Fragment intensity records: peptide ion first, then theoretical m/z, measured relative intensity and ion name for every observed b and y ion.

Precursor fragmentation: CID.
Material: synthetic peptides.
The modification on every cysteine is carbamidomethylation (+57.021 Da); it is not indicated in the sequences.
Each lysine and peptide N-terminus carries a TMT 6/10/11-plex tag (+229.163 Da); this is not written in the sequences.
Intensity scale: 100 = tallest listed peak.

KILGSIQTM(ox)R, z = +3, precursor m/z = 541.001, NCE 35
[
350.760 = 50 [b_2++]
407.302 = 100 [b_3++]
599.900 = 50 [b_7++]
700.512 = 100 [b_2]
]

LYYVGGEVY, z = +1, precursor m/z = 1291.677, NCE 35
[
506.318 = 18 [b_2]
669.381 = 35 [b_3]
768.449 = 41 [b_4]
825.471 = 16 [b_5]
882.492 = 15 [b_6]
949.430 = 2 [y_8]
1011.535 = 100 [b_7]
1110.603 = 96 [b_8]
]

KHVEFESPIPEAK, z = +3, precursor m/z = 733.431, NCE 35
[
337.208 = 11 [y_4++]
362.747 = 4 [b_2++]
376.276 = 6 [y_1]
412.281 = 9 [b_3++]
442.276 = 2 [y_6++]
447.313 = 14 [y_2]
476.803 = 22 [b_4++]
576.355 = 5 [y_3]
587.428 = 3 [b_1]
614.858 = 38 [b_6++]
623.848 = 1 [y_9++]
658.374 = 43 [b_7++]
673.408 = 100 [y_4]
706.901 = 25 [b_8++]
724.487 = 5 [b_2]
763.443 = 56 [b_9++]
786.492 = 5 [y_5]
806.433 = 1 [y_12++]
823.555 = 1 [b_3]
876.490 = 8 [b_11++]
883.545 = 27 [y_6]
912.009 = 3 [b_12++]
952.598 = 2 [b_4]
970.577 = 11 [y_7]
1099.666 = 4 [b_5]
1228.709 = 4 [b_6]
1246.688 = 3 [y_9]
1315.741 = 4 [b_7]
1375.731 = 2 [y_10]
1525.878 = 3 [b_9]
]

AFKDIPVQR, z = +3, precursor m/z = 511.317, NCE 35
[
175.119 = 6 [y_1]
301.207 = 2 [b_1]
303.178 = 1 [y_2]
403.270 = 3 [b_3++]
448.276 = 1 [b_2]
460.784 = 100 [b_4++]
499.299 = 7 [y_4]
517.326 = 12 [b_5++]
542.837 = 2 [y_7++]
565.852 = 4 [b_6++]
612.383 = 32 [y_5]
615.387 = 18 [b_7++]
616.372 = 8 [y_8++]
679.416 = 22 [b_8++]
1033.645 = 1 [b_5]
]

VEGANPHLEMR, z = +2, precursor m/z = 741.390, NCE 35
[
306.159 = 47 [y_2]
329.239 = 29 [b_1]
435.202 = 7 [y_3]
458.281 = 45 [b_2]
467.751 = 36 [b_7++]
484.243 = 4 [y_8++]
512.753 = 8 [y_9++]
515.303 = 19 [b_3]
524.293 = 19 [b_8++]
548.286 = 12 [y_4]
577.275 = 61 [y_10++]
586.340 = 28 [b_4]
588.814 = 60 [b_9++]
654.334 = 24 [b_10++]
685.345 = 12 [y_5]
700.383 = 100 [b_5]
782.398 = 49 [y_6]
797.435 = 8 [b_6]
896.441 = 20 [y_7]
934.494 = 22 [b_7]
967.478 = 16 [y_8]
1024.499 = 64 [y_9]
1047.578 = 21 [b_8]
1153.542 = 54 [y_10]
1176.621 = 44 [b_9]
1307.661 = 24 [b_10]
]

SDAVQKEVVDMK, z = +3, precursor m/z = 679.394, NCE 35
[
317.202 = 2 [b_1]
376.276 = 12 [y_1]
432.229 = 18 [b_2]
503.266 = 6 [b_3]
507.316 = 54 [y_2]
544.329 = 9 [b_6++]
602.335 = 7 [b_4]
608.851 = 23 [b_7++]
622.343 = 15 [y_3]
653.894 = 6 [y_7++]
658.385 = 59 [b_8++]
707.919 = 16 [b_9++]
717.923 = 4 [y_8++]
721.412 = 14 [y_4]
730.393 = 5 [b_5]
765.432 = 100 [b_10++]
767.457 = 5 [y_9++]
802.976 = 38 [y_10++]
820.480 = 9 [y_5]
830.953 = 5 [b_11++]
860.489 = 6 [y_11++]
949.523 = 5 [y_6]
1529.858 = 1 [b_10]
]